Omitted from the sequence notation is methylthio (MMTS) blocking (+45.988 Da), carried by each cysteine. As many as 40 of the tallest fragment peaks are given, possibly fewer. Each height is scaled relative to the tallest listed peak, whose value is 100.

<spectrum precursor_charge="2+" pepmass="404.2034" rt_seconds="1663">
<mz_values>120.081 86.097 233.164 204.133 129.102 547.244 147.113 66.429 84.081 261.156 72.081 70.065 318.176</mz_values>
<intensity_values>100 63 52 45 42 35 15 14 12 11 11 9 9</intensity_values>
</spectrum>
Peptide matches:
1. FINDGNK: almost certain
Modified residues: none | Calculated monoisotopic mass: 806.3923 Da | Precursor error: -0.0 ppm | Share of listed intensity explained: 81% | Bond coverage: 4 of 6 | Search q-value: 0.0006 | Protein match: Casein kinase II subunit alpha (CKA1, P15790) | Residues: 322-328 | Protein's organism: Saccharomyces cerevisiae | Neutral mass: 806.392 Da
Peaks accounted for:
120.08	imm. F
86.10	imm. L/I
233.16	a2
129.10	y1-H2O
547.24	b5
147.11	y1
84.08	imm. K-NH3
261.16	b2
318.18	y3

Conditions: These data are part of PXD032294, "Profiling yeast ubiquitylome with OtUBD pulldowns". The origin of the sample is Saccharomyces cerevisiae. Experimental condition: material: whole cell lysate, affinity pulldown eluate; medium: YPD; time: mid-exponential phase. Enzymatic digestion was performed using trypsin. Analysis was carried out on Q Exactive.